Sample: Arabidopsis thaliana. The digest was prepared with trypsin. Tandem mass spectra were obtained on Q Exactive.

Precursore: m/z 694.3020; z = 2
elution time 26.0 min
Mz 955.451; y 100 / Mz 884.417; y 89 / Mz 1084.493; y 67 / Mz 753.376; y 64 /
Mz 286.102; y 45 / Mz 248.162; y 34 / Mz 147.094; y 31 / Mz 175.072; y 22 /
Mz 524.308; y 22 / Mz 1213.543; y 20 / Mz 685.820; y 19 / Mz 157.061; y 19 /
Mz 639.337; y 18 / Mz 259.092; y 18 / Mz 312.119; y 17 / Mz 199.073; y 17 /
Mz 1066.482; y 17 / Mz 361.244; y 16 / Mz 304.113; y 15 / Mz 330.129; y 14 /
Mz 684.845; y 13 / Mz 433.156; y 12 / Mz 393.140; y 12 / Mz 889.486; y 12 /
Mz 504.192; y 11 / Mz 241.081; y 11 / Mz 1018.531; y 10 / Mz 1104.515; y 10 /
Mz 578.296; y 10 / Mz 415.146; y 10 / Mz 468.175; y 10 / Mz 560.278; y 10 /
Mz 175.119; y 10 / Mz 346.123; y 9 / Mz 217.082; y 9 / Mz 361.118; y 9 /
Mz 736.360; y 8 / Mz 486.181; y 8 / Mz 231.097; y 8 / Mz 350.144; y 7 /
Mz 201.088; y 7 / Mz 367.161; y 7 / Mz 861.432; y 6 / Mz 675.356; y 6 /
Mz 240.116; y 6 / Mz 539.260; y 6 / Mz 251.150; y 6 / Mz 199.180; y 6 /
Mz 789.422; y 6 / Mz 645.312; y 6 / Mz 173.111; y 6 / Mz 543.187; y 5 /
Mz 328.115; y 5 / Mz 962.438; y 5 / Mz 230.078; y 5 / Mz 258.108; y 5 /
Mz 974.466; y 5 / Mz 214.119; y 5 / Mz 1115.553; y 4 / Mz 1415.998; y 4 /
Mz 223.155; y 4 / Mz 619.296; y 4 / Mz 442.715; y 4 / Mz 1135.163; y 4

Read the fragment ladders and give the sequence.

Precursor record: m/z 694.3020 | charge 2+ | neutral mass 1386.589 Da.

y ions in order from the C-terminus, measured from water plus a proton (19.018):
y2 248.162: +229.144 = a gap that may be K + T (this step gives no order)
y3 361.244: +113.082 = L/I
y4 524.308: +163.064 = Y
y5 639.337: +115.029 = D
y6 753.376: +114.039 = N
y7 884.417: +131.041 = M
y8 955.451: +71.034 = A
y9 1084.493: +129.042 = E
y10 1213.543: +129.050 = E
From the final y ion to the full peptide (MH+): 174.05 = a gap that may be A + C, or S + S (this step gives no order)

b-ion series, N-terminus onward, starting at 1.007 (a proton):
b2 175.072: +174.065 = a gap that may be A + C, or S + S (this step gives no order)
b3 304.113: +129.041 = E
b4 433.156: +129.043 = E
b5 504.192: +71.036 = A

From these steps alone: [174.065 Da]EEAMNDYL[229.144 Da]. Any L could be I.

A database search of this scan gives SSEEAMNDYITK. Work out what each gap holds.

The gap of 174.065 is SS, calculated 174.064.
The gap of 229.144 is TK, calculated 229.143.
Total: 1386.597 Da calculated, 1386.589 Da from the precursor.

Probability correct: 90%
Peak labels:
248.16 → y2
361.24 → y3
524.31 → y4
639.34 → y5
753.38 → y6
884.42 → y7
442.72 → y7 2+
955.45 → y8
1084.49 → y9
1213.54 → y10
175.07 → b2
304.11 → b3
433.16 → b4
504.19 → b5
736.36 → y6-NH3
1066.48 → y9-H2O
157.06 → b2-H2O
286.10 → b3-H2O
415.15 → b4-H2O
486.18 → b5-H2O
199.07 → int(SE-H2O)
201.09 → int(EA)
217.08 → int(SE)
230.08 → int(ND)
231.10 → int(EE-CO)
241.08 → int(EE-H2O)
259.09 → int(EE)
312.12 → int(EEA-H2O)
328.12 → int(SEE-H2O)
330.13 → int(EEA)
346.12 → int(SEE)
361.12 → int(MND)
393.14 → int(NDY)